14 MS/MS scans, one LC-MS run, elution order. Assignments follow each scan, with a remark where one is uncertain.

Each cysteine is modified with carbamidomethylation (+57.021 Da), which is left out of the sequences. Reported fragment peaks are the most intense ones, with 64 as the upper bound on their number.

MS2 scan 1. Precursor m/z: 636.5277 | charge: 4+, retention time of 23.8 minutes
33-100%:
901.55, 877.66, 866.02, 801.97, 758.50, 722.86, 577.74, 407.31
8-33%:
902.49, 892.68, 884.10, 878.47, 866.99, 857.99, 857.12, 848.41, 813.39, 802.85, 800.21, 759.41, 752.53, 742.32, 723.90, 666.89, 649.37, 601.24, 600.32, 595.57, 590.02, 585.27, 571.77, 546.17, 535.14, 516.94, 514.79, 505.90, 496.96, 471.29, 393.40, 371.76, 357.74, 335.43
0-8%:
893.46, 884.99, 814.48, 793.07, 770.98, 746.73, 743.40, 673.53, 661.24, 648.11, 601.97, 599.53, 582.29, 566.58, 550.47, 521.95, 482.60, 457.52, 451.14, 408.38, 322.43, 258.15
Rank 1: CKPCPVAQSAM(+15.99)VCGSDGHSYTSK
Certainty: 0.99
Not ruled out: none found
Formula: C102H163N31O37S4 | Explained intensity: 55% | Protein match: Testican-1 (SPOCK1, Q08629) | Taxon: Homo sapiens
Identified fragments:
ion	m/z
y3	335.43
b6++	371.76
b7++	407.31
b8++	471.29
b9++	514.79
y15+++	535.14
b4	546.17
b10++	550.47
y16+++	577.74
y5	585.27
y12++	649.37
y19+++	666.89
b12++	673.53
y13++	722.86
b6	742.32
b6 isotope	743.40
y21+++	752.53
y14++	758.50
y15++	801.97
b7	813.39
b7 isotope	814.48
y16++	866.02
y17++	901.55

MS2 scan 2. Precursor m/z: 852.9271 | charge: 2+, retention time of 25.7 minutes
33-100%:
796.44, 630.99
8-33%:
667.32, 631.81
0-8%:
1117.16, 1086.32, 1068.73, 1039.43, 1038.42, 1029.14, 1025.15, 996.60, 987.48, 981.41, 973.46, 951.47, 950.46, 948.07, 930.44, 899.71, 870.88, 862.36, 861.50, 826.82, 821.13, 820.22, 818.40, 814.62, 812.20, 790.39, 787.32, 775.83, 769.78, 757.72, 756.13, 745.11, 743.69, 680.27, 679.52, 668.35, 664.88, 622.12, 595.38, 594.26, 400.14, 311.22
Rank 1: GSQGDPGRPGEPGLPGAR
Certainty: 0.90
Not ruled out: none found
Formula: C70H113N25O25 | Explained intensity: 68% | Protein match: Collagen alpha-2(V) chain (COL5A2, P05997) | Taxon: Homo sapiens
Identified fragments:
ion	m/z
y13++	630.99
y7	667.32
y7 isotope	668.35
y14-H2O++	679.52
y8	796.44
y10	950.46
y10 isotope	951.47
b11	1038.42
b11 isotope	1039.43

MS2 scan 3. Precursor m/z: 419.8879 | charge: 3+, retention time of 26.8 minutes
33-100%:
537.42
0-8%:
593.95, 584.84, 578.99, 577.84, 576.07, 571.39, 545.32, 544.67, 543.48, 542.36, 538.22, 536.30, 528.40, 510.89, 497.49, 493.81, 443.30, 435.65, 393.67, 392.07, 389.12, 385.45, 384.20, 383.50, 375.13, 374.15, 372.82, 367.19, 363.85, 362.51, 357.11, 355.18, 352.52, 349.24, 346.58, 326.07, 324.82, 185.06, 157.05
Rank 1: ALSTGEKGFGYK
Certainty: 0.90
Not ruled out: AIQCELSALPR, probability 0.05
Formula: C57H88N14O18 | Explained intensity: 64%
Identified fragments (best match):
ion	m/z
a2	157.05
b2	185.06
y8++	443.30
y9++	493.81
y10++	537.42
y11++	593.95

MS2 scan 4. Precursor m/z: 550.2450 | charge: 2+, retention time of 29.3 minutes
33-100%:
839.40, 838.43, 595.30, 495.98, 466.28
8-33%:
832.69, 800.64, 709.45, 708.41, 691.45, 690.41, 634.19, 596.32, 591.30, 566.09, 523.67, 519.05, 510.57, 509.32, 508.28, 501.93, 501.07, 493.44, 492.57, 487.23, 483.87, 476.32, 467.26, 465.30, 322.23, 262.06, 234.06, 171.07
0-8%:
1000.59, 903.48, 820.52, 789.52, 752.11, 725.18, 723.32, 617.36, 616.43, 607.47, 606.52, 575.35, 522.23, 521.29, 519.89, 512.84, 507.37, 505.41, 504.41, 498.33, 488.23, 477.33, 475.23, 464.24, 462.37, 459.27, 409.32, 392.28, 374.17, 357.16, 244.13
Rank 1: SSSM(+15.99)ADRSSR
Certainty: 0.45
Not ruled out: CETNSVFDK, probability 0.15; another sequence or form, probability 0.40
Identified fragments (best match):
ion	m/z
a3	234.06
y2 or b3	262.06
b4	409.32
b5-H2O	462.37
y4	505.41
b6	595.30
b6 isotope	596.32
y6	691.45
y7	838.43
y7 isotope	839.40

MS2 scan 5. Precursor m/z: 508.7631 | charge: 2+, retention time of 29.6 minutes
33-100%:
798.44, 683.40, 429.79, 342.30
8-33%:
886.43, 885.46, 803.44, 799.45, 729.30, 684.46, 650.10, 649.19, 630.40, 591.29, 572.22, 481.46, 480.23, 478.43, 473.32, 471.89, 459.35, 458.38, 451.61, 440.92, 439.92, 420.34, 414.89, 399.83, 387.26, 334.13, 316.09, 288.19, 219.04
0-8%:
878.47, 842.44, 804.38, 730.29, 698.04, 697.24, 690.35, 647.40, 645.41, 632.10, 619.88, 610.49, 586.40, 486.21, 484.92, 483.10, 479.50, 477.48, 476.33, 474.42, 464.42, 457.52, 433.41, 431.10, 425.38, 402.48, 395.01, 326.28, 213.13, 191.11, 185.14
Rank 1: MSPEVALNR
Certainty: 0.99
Not ruled out: none found
Formula: C42H73N13O14S | Explained intensity: 42% | Protein match: BRISC and BRCA1-A complex member 2 (BABAM2, Q9NXR7) | Taxon: Homo sapiens
Identified fragments:
ion	m/z
a2	191.11
b2	219.04
a3	288.19
b3	316.09
y6-H2O++	342.30
y7++	399.83
y4	473.32
y5	572.22
y6-H2O	683.40
y6-H2O isotope	684.46
y7	798.44
y7 isotope	799.45
b8	842.44
y8	885.46
y8 isotope	886.43

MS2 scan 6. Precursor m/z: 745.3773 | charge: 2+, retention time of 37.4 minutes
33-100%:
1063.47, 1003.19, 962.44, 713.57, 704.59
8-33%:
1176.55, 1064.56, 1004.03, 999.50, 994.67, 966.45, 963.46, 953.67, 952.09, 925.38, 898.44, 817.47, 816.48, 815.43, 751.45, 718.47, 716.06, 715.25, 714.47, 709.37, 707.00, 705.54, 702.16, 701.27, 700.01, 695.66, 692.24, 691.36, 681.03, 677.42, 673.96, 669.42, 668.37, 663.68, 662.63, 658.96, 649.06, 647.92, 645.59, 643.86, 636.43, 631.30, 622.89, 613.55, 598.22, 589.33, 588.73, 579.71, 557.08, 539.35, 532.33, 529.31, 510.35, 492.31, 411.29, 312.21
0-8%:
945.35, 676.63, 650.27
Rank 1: EALLTFM(+15.99)EQVHR
Certainty: 0.99
Not ruled out: none found
Formula: C65H104N18O20S | Explained intensity: 28% | Protein match: Adipocyte enhancer-binding protein 1 (AEBP1, Q8IUX7) | Taxon: Homo sapiens
Identified fragments:
ion	m/z
y2	312.21
y3	411.29
b5-H2O	510.35
y8++	532.33
y4	539.35
y10++	645.59
y5	668.37
y11++	681.03
y6	815.43
y6 isotope	816.48
y7-NH3	945.35
y7	962.44
y7 isotope	963.46
y8	1063.47
y8 isotope	1064.56
y9	1176.55

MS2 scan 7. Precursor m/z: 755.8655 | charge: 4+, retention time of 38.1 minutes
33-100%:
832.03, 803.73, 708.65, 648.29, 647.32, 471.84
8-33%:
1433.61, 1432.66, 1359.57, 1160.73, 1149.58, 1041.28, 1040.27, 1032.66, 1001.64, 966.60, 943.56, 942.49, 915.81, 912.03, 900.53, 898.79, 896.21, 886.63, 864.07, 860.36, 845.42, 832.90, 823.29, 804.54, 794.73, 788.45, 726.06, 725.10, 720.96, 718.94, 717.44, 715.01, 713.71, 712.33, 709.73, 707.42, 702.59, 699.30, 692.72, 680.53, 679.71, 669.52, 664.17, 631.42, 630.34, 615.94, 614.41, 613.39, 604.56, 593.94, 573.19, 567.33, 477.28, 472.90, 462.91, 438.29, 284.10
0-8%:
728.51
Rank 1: GLPGPPGAPGPQGFQGPPGEPGEPGASGPM(+15.99)GPR
Certainty: 0.90
Not ruled out: none found
Formula: C132H198N38O42S | Explained intensity: 46% | Protein match: Collagen alpha-1(I) chain (COL1A1, P02452) | Taxon: Homo sapiens
Identified fragments:
ion	m/z
y10++	471.84
y5	573.19
y13++ or y6-NH3	613.39
y6	630.34
b8	647.32
y7-H2O or b16-H2O++	699.30
b16++	708.65
y7	717.44
y8	788.45
y17++	803.73
y18++	832.03
y9	845.42
y19++	896.21
y10	942.49
y10 isotope	943.56
b22-H2O++	966.60
b23++	1040.27

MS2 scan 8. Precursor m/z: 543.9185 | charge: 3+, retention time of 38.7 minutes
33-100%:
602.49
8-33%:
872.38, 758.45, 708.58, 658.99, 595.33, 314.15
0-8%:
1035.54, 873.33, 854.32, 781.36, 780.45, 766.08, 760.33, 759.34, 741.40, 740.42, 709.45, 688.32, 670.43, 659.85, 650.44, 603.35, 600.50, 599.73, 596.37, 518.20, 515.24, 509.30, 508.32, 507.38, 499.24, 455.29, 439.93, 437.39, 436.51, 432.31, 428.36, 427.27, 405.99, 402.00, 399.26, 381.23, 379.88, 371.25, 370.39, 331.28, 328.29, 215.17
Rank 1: QDADEEALYYTGVR
Certainty: 0.99
Not ruled out: none found
Formula: C70H104N18O27 | Explained intensity: 29% | Protein match: Matrix-remodeling-associated protein 5 (MXRA5, Q9NR99) | Taxon: Homo sapiens
Identified fragments:
ion	m/z
y3-NH3	314.15
y3	331.28
y6++	379.88
y7-H2O++	427.27
y4	432.31
y7++	436.51
y5	595.33
y5 isotope	596.37
b11++	650.44
y6	758.45
b7	759.34
b7 isotope	760.33
b8	872.38
b8 isotope	873.33

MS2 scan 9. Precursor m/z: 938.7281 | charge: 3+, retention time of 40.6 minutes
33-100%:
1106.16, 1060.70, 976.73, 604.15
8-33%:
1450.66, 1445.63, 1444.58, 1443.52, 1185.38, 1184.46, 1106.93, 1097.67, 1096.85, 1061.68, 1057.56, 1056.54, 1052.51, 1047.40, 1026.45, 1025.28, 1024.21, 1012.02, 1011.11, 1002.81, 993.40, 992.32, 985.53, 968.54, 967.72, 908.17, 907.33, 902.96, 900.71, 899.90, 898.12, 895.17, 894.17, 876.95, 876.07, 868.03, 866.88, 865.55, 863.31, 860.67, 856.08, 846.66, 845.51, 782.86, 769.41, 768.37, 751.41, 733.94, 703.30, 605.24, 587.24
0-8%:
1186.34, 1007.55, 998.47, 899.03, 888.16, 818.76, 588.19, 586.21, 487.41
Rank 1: VQPANNGSPCPELEEEAECVPDNCV
Certainty: 0.90
Not ruled out: none found
Formula: C113H176N32O46S3 | Explained intensity: 41% | Protein match: Spondin-2 (SPON2, Q9BUD6) | Taxon: Homo sapiens
Identified fragments:
ion	m/z
y5-H2O	586.21
y5	604.15
y5 isotope	605.24
y6	703.30
b8	768.37
b8 isotope	769.41
y7	863.31
b17-H2O++	902.96
b18++	976.73
y8	992.32
y8 isotope	993.40
b10	1025.28
b10 isotope	1026.45
b19-H2O++	1047.40
b19++	1056.54
b20++	1106.16

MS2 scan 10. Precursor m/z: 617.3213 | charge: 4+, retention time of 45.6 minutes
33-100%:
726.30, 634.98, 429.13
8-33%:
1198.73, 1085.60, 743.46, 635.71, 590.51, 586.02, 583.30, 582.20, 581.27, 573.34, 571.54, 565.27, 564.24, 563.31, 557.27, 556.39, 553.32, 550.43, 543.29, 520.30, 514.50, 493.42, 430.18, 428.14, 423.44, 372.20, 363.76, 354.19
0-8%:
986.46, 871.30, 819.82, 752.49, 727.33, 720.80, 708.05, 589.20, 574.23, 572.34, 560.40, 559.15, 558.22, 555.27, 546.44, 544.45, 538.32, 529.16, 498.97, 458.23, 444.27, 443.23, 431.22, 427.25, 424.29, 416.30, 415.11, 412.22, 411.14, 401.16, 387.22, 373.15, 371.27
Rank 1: IVPLPGPPGAEGLPGSPGFPGPQGDR
Certainty: 0.90
Not ruled out: none found
Formula: C112H172N30O33 | Explained intensity: 36% | Protein match: Collagen alpha-1(IV) chain (COL4A1, P02462) | Taxon: Homo sapiens
Identified fragments:
ion	m/z
y7++	363.76
b4	423.44
b4 isotope	424.29
y4-NH3	458.23
y10++	514.50
b5	520.30
y5-NH3	555.27
y13++	634.98
y7	726.30
y7 isotope	727.33
a8	743.46
y17++	819.82
b12	1085.60
b13	1198.73

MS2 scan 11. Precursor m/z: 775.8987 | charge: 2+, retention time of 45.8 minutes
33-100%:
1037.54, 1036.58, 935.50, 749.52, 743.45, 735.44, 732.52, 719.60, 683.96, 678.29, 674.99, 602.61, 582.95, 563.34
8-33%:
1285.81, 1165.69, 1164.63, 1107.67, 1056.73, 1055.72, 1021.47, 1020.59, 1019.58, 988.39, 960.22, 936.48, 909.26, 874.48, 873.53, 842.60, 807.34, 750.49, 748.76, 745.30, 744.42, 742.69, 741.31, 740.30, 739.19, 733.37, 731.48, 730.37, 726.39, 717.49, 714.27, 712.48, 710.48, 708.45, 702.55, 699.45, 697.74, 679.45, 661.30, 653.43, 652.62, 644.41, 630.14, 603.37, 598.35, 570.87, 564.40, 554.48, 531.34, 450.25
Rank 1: LASDGATWADIFKR
Certainty: 0.99
Not ruled out: none found
Formula: C70H107N19O21 | Explained intensity: 46% | Protein match: Putative phospholipase B-like 2 (PLBD2, Q8NHP8) | Taxon: Homo sapiens
Identified fragments:
ion	m/z
y3	450.25
y9++	554.48
y4	563.34
y4 isotope	564.40
y10++	582.95
b7-H2O	598.35
y5	678.29
y5 isotope	679.45
y12++	683.96
y13++	719.60
y6	749.52
y6 isotope	750.49
b9	873.53
b9 isotope	874.48
y7	935.50
y7 isotope	936.48
b10	988.39
y8	1036.58
y8 isotope	1037.54
y9	1107.67
y10	1164.63
y10 isotope	1165.69

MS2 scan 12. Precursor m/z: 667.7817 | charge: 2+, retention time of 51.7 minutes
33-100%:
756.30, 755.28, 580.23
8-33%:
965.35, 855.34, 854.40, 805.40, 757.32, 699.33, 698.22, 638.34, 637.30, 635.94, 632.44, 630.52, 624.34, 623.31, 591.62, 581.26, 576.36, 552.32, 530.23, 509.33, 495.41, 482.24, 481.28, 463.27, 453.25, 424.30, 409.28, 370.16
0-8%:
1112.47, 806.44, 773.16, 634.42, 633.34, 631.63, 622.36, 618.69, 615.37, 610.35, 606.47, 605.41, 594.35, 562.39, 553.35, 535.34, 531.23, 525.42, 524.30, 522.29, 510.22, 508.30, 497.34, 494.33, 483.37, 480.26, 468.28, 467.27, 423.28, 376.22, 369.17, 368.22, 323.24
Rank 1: FGFEVGPACFM(+15.99)G
Certainty: 0.99
Not ruled out: none found
Formula: C61H83N13O17S2 | Explained intensity: 57% | Protein match: Collagen alpha-1(V) chain (COL5A1, P20908) | Taxon: Homo sapiens
Identified fragments:
ion	m/z
y3	370.16
a4	453.25
b4-H2O	463.27
b4	481.28
b4 isotope	482.24
y4	530.23
y4 isotope	531.23
a5	552.32
b5-H2O	562.39
b5	580.23
b5 isotope	581.26
b6	637.30
y6	698.22
y7	755.28
y7 isotope	756.30
b8	805.40
b8 isotope	806.44
y8	854.40
y8 isotope	855.34
b9 or y9-H2O	965.35

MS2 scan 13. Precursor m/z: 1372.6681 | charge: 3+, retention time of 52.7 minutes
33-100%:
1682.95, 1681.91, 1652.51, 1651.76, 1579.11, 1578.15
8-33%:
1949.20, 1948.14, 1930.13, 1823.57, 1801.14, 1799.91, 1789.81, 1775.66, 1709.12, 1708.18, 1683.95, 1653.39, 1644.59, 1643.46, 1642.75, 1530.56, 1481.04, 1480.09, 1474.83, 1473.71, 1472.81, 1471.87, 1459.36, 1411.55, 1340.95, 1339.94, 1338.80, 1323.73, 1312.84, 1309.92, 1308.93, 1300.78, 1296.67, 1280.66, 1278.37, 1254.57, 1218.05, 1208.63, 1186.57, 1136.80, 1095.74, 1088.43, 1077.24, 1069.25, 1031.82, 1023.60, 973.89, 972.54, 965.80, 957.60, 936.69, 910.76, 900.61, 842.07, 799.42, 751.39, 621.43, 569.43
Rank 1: NYNM(+15.99)YIFPVHWQFGQLDQHPIDGYLSHTELAPLR
Certainty: 0.99
Not ruled out: none found
Formula: C191H271N49O52S | Explained intensity: 42% | Protein match: SPARC (SPARC, P09486) | Taxon: Homo sapiens
Identified fragments:
ion	m/z
y5	569.43
y7	799.42
y8	936.69
y17++	973.89
y9	1023.60
y18++ or b25+++	1031.82
y19++	1088.43
y10	1136.80
b19++	1218.05
y22++	1254.57
y32+++	1280.66
y12-H2O	1338.80
y24++	1411.55
y13	1471.87
y25++	1480.09
y27++	1578.15
y28++	1651.76
y15	1681.91
y15 isotope	1682.95
y29++	1708.18
y30++	1789.81

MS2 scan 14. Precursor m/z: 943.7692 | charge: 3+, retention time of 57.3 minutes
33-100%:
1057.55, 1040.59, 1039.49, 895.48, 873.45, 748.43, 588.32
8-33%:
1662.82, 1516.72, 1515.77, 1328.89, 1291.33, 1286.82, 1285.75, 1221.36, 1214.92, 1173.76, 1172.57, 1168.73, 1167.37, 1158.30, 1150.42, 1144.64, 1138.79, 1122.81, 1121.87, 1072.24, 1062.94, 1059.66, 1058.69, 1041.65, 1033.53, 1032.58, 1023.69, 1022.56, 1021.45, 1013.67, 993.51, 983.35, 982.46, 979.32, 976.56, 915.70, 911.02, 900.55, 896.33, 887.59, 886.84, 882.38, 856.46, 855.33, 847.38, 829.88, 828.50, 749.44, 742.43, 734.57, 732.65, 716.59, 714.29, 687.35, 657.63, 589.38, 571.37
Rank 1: QLAGAM(+15.99)VWALDLDDFQGSFCGQDLR
Certainty: 0.99
Not ruled out: none found
Formula: C123H185N33O40S2 | Explained intensity: 61% | Protein match: Chitinase-3-like protein 1 (CHI3L1, P36222) | Taxon: Homo sapiens
Identified fragments:
ion	m/z
b6-NH3 or y5-NH3	571.37
y5 or b6	588.32
b7	687.35
y6	748.43
y6 isotope	749.44
b8-NH3	856.46
b8	873.45
y7	895.48
y7 isotope	896.33
y17++	979.32
y8	982.46
y8 isotope	983.35
y9-H2O	1021.45
y9-H2O isotope	1022.56
b19-H2O++	1032.58
y9	1039.49
y9 isotope	1040.59
b10	1057.55
b10 isotope	1058.69
y18++	1072.24
y19++ or b20++	1121.87
a11	1144.64
y10	1167.37
b11	1172.57
b11 isotope	1173.76
b12 or y23-H2O++	1285.75
b14	1515.77
b14 isotope	1516.72
b15	1662.82

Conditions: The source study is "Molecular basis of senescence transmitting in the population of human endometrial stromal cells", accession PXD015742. Sample origin: Homo sapiens. Conditions of this sample: strain: endometrial stromal cells from menstrual blood; material: conditioned medium (secretome); treatment: sublethal H2O2 oxidative stress (senescent); time: 7 days after oxidative stress; medium: serum-free DMEM/F12, 16 h conditioning. Peptides were produced with trypsin as the protease. Acquired on LTQ Orbitrap Velos. Low-resolution MS/MS; allow 0.5 m/z on fragment masses.